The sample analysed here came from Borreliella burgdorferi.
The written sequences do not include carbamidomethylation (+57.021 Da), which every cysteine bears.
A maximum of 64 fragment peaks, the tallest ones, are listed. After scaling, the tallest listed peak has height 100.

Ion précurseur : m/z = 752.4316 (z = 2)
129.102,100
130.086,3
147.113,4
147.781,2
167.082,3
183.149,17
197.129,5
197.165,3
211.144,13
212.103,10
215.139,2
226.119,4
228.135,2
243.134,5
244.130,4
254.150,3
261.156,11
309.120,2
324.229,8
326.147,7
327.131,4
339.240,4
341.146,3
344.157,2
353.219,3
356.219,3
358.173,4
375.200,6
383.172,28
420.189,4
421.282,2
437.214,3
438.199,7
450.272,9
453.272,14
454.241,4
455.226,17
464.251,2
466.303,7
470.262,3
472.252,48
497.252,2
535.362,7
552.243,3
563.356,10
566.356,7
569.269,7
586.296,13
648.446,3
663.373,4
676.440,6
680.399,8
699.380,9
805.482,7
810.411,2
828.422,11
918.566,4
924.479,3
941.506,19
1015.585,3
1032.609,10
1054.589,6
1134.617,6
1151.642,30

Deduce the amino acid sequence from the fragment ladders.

The neutral mass is 1502.849 Da for the 2+ precursor at m/z 752.4316.

y ladder (C-terminus first), start = water + proton (19.018):
y1 147.113: +128.095 = K
y2 261.156: +114.043 = N
y3 375.200: +114.044 = N
y4 472.252: +97.052 = P
y5 586.296: +114.044 = N
y6 699.380: +113.084 = L/I
y7 828.422: +129.042 = E
y8 941.506: +113.084 = L/I
y9 1054.589: +113.083 = L/I
y10 1151.642: +97.053 = P
Whole peptide (MH+) minus the last y ion: 352.21 = an unassigned stretch

b series (read from the N-terminus; start 1.007, a proton):
b? 353.219: +352.212 = an unassigned stretch
b? 450.272: +97.053 = P
b? 563.356: +113.084 = L/I
b? 676.440: +113.084 = L/I
b? 805.482: +129.042 = E
b? 918.566: +113.084 = L/I
b? 1032.609: +114.043 = N

Partial sequence: [gap 352.212]PLLELNPNNK. I and L are not distinguished.

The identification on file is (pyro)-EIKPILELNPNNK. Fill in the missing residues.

352.212 Da is (pyro)-EIK, whose residues add up to 352.211.
The whole peptide comes to 1502.846 Da, against 1502.849 measured.

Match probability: 0.99
Fragment annotation: y1-H2O+ = 129.102, y1-NH3+ = 130.086, y1+ = 147.113, internal-PI-CO = 183.149, a2+ = 197.129, internal-PI = 211.144, internal-NP = 212.103, internal-LE-CO = 215.139, internal-LN = 228.135, internal-LE = 243.134, y2-NH3+ = 244.130, y2+ = 261.156, internal-PIL = 324.229, internal-NPN = 326.147, internal-IKP = 339.240, b3+ = 353.219, internal-ILE = 356.219, y3-NH3+ = 358.173, y3+ = 375.200, b4+ = 450.272, internal-PILE = 453.272, y4-H2O+ = 454.241, y4-NH3+ = 455.226, internal-LELN = 470.262, y4+ = 472.252, a5+ = 535.362, b5+ = 563.356, internal-PILEL = 566.356, y5-NH3+ = 569.269, y5+ = 586.296, a6+ = 648.446, b6+ = 676.440, internal-PILELN = 680.399, y6+ = 699.380, b7+ = 805.482, y7-H2O+ = 810.411, y7+ = 828.422, b8+ = 918.566, y8-NH3+ = 924.479, y8+ = 941.506, b9-NH3+ = 1015.585, b9+ = 1032.609, y9+ = 1054.589, y10-NH3+ = 1134.617, y10+ = 1151.642